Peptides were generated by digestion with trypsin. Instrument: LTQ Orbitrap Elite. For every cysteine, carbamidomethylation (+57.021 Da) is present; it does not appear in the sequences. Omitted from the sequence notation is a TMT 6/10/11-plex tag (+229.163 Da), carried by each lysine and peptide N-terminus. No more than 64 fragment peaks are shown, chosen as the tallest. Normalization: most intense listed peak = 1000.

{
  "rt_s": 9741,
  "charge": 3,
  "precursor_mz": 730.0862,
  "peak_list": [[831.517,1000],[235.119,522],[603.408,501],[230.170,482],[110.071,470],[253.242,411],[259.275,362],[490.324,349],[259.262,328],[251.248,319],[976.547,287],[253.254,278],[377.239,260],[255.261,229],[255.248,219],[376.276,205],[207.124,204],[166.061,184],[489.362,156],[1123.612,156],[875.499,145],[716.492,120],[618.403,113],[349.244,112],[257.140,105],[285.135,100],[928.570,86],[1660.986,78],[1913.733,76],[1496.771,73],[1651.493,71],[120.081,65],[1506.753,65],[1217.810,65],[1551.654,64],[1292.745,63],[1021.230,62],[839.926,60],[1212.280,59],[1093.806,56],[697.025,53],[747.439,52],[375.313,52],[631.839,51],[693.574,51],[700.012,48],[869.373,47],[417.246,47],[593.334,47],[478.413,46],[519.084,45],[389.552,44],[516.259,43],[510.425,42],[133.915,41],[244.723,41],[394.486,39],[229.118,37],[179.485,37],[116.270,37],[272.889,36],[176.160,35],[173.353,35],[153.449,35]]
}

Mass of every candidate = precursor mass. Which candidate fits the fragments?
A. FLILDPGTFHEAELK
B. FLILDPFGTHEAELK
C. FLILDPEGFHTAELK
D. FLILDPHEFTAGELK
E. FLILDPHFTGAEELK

The answer is E, FLILDPHFTGAEELK. Matching the b and y ions to the spectrum gives 9 for A, 9 for B, 9 for C, 10 for D and 13 for E.

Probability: 99%
Interpreted peaks:
y1	376.28
y2	489.36
y3	618.40
y4	747.44
y6	875.50
y7	976.55
y8	1123.61
b1	377.24
b2	490.32
b3	603.41
b4	716.49
b5	831.52
b6	928.57
a1	349.24
int. PH-CO	207.12
int. LD	229.12
int. PH	235.12
int. HF-CO	257.14
int. HF	285.14
H immonium	110.07
F immonium	120.08
whole tag	230.17